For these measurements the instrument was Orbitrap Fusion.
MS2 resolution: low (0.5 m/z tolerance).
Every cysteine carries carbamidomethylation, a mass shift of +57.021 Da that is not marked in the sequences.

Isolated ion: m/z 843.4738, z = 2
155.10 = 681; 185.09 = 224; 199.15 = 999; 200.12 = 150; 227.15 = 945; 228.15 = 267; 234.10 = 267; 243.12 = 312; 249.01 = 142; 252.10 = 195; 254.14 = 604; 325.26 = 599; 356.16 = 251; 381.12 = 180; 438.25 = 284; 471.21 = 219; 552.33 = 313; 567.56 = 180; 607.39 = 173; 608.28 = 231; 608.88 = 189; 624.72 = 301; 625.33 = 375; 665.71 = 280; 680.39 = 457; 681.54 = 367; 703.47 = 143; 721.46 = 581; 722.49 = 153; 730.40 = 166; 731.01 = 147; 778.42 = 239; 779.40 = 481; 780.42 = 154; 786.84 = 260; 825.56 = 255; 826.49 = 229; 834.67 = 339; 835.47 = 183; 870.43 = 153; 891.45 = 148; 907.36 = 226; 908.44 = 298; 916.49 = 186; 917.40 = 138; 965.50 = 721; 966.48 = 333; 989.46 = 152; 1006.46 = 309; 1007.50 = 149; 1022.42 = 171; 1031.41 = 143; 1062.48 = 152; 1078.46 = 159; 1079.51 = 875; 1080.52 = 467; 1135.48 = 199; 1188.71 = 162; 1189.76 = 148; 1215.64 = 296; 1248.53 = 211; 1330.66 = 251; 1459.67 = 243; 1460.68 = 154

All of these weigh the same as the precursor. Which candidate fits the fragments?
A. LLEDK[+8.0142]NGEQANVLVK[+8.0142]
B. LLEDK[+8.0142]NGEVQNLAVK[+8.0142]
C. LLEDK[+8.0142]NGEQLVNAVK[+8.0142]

It is B, LLEDK[+8.0142]NGEVQNLAVK[+8.0142]. Count of matched b and y ions: 20 for A, 29 for B and 23 for C.

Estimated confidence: confident
Labelled peaks: 199.15 is a2; 227.15 is b2; 1079.51 is y10; 965.50 is y9; 155.10 is y1; 254.14 is y2; 325.26 is y3; 721.46 is b6; 779.40 is y7; 1080.52 is y10 iso1; 680.39 is y6; 834.67 is precursor-H2O 2+; 966.48 is y9 iso1; 552.33 is y5; 1006.46 is b9; 624.72 is b11 2+; 908.44 is y8; 1215.64 is y11; 438.25 is y4; 786.84 is y14 2+; 1330.66 is y12; 356.16 is b3; 1459.67 is y13; 778.42 is b7; 608.28 is y11 2+; 907.36 is b8; 471.21 is b4; 1248.53 is b11; 607.39 is b5; 730.40 is y13 2+; 780.42 is y7 iso1; 1460.68 is y13 iso1; 722.49 is b6 iso1; 989.46 is b9-NH3; 1062.48 is y10-NH3; 1007.50 is b9 iso1; 891.45 is y8-NH3; 703.47 is b6-H2O